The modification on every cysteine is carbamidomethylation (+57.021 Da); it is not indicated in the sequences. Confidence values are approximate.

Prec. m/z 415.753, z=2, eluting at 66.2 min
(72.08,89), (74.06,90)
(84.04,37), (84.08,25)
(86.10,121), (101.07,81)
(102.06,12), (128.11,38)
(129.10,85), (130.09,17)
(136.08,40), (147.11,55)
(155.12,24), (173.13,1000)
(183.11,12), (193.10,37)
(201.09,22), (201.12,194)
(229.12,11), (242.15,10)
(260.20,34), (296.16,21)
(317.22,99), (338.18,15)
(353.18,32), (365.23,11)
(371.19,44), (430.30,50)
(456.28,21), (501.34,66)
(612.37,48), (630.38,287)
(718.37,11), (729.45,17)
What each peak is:
72.08: imm V
74.06: a1
84.04: imm E-H2O
84.08: imm K-NH3
86.10: imm L/I
102.06: imm E
129.10: y1-H2O
130.09: y1-NH3
147.11: y1
173.13: a2
183.11: b2-H2O
201.09: internal-EA
201.12: b2
229.12: internal-VE
242.15: internal-ALG
260.20: y2
317.22: y3
365.23: y7++
371.19: internal-EALG
430.30: y4
501.34: y5
612.37: y6-H2O
630.38: y6
729.45: y7
Putative peptide: TVEALGLK
Confidence: 0.99
Chemical formula: C37H67N9O12 | Calculated mass: 829.4909 Da | Matched intensity: 88% | Bonds covered: 7 of 7 | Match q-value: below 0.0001 | Species: Staphylococcus aureus | Measured neutral mass: 829.491 Da | Order not shown by the fragments: none

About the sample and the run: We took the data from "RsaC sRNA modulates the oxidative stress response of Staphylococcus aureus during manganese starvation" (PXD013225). Species sampled: Staphylococcus aureus. The sample: material: cytoplasmic proteins; method: label-free nanoLC-MS/MS. Protein digestion was performed with trypsin.